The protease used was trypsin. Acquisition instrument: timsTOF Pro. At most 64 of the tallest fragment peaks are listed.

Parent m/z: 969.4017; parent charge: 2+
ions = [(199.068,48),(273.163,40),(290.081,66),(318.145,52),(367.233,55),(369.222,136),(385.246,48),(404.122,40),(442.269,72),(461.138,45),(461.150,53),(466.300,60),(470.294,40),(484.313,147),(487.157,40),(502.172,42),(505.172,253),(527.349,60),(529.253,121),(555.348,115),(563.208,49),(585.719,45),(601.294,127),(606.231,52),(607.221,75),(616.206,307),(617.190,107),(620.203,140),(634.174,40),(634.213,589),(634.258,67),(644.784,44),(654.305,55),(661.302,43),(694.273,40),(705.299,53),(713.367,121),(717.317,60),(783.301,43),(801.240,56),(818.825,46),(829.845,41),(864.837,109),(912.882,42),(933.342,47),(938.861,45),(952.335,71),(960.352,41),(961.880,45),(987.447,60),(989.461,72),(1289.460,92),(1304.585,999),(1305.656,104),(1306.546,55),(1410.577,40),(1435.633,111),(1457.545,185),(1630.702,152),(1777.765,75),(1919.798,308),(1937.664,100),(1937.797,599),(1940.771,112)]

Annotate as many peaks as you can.
369.222,y3+ +PPR
529.253,y4+ +C[+57.0215]
713.367,y6+ +LA
987.447,y8+ +NC[+57.0215]
1304.585,y11+ +PGY
717.317,y12++ +E
1777.765,y15+ +ENT
290.081,b2+ +C[+57.0215]E
404.122,b3+ +N
505.172,b4+ +T
634.213,b5+ +E
1630.702,y14-H2O+
487.157,b4-H2O+
616.206,b5-H2O+
617.190,b5-NH3+
933.342,b8-H2O+
1937.797,precursor+
318.145,PGY internal
705.299,PGYNC[+57.0215]L internal

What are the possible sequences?
1. C[+57.0215]ENTEPGYNC[+57.0215]LAC[+57.0215]PPR | almost certain, 99%

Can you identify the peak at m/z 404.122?
At m/z 404.122: b3+, corresponding to the first 3 residues (CEN), charge 1+.